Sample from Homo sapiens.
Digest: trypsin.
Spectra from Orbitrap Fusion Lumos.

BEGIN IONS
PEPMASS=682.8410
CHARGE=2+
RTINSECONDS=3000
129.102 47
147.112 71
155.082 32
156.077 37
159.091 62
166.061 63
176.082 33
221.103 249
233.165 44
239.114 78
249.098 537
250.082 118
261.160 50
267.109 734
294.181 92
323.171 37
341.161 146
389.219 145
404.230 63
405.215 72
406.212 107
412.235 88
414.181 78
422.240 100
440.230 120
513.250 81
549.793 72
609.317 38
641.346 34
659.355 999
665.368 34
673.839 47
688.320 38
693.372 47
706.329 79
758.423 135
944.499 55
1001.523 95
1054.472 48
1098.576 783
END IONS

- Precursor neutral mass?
  1363.667 Da [(m/z − 1.00728) × 2].

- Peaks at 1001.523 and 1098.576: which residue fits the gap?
  Here the gap is 97.053, a match for proline (P) with its residue mass of 97.053.

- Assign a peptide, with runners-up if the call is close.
  EHPGWVPGVC[+57.0215]VK - 99%

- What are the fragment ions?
  659.355 [y6], 1098.576 [y10], 267.109 [b2], 249.098 [b2-H2O], 341.161 [internal PGW], 758.423 [y7], 440.230 [internal PGWV], 406.212 [y3], 1001.523 [y9], 513.250 [internal PGVC[+57.0215]V], 706.329 [b6], 414.181 [internal PGVC[+57.0215]], 239.114 [a2], 549.793 [y10++], 147.112 [y1], 159.091 [immonium W], 944.499 [y8], 129.102 [y1-H2O], 673.839 [p-H2O++], 688.320 [b6-H2O], 155.082 [internal PG]

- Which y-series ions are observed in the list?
  y1, y3, y6, y7, y8, y9 and y10.

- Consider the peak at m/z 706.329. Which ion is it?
  m/z 706.329 is b6: the first 6 residues (EHPGWV), charge 1+.

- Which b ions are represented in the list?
  b2 and b6.